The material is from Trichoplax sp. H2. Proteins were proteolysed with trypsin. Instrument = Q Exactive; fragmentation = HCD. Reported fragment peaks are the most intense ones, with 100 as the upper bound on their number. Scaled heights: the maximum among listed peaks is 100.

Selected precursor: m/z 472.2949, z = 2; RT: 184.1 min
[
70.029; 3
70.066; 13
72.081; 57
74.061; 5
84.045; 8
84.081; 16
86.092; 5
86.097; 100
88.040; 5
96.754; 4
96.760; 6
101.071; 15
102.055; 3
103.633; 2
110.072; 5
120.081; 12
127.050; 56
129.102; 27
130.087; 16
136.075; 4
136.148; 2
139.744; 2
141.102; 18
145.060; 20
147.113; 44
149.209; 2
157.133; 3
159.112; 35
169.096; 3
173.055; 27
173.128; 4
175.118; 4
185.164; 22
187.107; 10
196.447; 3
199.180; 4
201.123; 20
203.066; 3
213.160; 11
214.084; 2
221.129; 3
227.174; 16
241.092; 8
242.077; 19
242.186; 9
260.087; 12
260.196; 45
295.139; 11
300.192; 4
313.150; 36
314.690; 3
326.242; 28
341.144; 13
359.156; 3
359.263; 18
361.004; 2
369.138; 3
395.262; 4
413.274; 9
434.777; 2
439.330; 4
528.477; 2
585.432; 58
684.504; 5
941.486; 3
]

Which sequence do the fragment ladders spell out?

The precursor at m/z 472.2949 with charge 2+ has a neutral mass of 942.575 Da.

Take water plus a proton (19.018) as the start and read the y series from the C-terminus:
y1 147.113: +128.095 = K
y2 260.196: +113.083 = L/I
y3 359.263: +99.067 = V
y5 585.432: +226.169 = maybe L/I + L/I
y6 684.504: +99.072 = V
From the final y ion to the whole peptide (MH+): 259.08 = unidentified residues

b series, N-terminal residue first, counted from a proton (1.007):
b2 173.055: +172.048 = a mass that would fit D + G
b3 260.087: +87.032 = S
b4 359.156: +99.069 = V

Together the steps give <172.048>SV<226.169>VLK, with each open stretch written as its mass. L stands for leucine or isoleucine, which have the same mass.

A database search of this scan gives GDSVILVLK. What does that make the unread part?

GD weighs 172.048, for the gap of 172.048.
IL weighs 226.168, for the gap of 226.169.
Total: 942.575 Da calculated, 942.575 Da from the precursor.

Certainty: confident
Fragment ions: Imm-L/I = 86.097 | y5 = 585.432 | Imm-V = 72.081 | y2 = 260.196 | y1 = 147.113 | internal-SV-CO = 159.112 | internal-VIL = 326.242 | y1-H2O = 129.102 | b2 = 173.055 | internal-VI-CO = 185.164 | a2 = 145.060 | b3-H2O = 242.077 | y3 = 359.263 | Imm-K-NH3 = 84.081 | y1-NH3 = 130.087 | internal-IL = 227.174 | b4-H2O = 341.144 | b3 = 260.087 | internal-VI = 213.160 | internal-SV = 187.107 | y2-H2O = 242.186 | internal-SVIL = 413.274 | y6 = 684.504 | Imm-D = 88.040 | internal-ILVL = 439.330 | internal-SVI = 300.192 | internal-IL-CO = 199.180 | internal-SV-H2O = 169.096 | b4 = 359.156 | internal-DS = 203.066 | y8-H2O^2+ = 434.777